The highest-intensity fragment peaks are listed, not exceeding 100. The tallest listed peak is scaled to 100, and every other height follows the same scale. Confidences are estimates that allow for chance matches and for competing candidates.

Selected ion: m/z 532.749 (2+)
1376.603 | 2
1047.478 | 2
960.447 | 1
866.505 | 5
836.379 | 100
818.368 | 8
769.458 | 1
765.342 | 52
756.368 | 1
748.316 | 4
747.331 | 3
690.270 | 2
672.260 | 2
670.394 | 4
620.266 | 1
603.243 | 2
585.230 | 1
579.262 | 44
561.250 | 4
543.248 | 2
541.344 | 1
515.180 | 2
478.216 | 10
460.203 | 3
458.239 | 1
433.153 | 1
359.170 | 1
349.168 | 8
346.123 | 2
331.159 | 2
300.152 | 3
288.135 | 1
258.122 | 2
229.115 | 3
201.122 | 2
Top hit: DIAWTEDSK
Certainty: 99%
Chemical formula: C46H69N11O18; Calculated monoisotopic mass: 1063.4822 Da; Bonds covered: 5 of 8; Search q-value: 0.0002; Protein: WD repeat-containing protein 1 (WDR1, O75083); Location: 107-115; Observed mass: 1063.483 Da; Residues the ladder does not order: D1-I2, D7-K9
Fragment matches:
- a2, 201.12
- b2, 229.12
- int(AW), 258.12
- int(WT), 288.14
- b3, 300.15
- y3-H2O, 331.16
- int(TED), 346.12
- y3, 349.17
- int(AWT), 359.17
- int(TEDS), 433.15
- y4-H2O, 460.20
- y4, 478.22
- y5-H2O, 561.25
- y5, 579.26
- y6-H2O, 747.33
- y6-NH3, 748.32
- y6, 765.34
- y7-H2O, 818.37
- y7, 836.38

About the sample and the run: The sample derives from Homo sapiens. The digest was prepared with trypsin. Run on timsTOF Pro. Note that fragments of known charge are reported as if singly charged.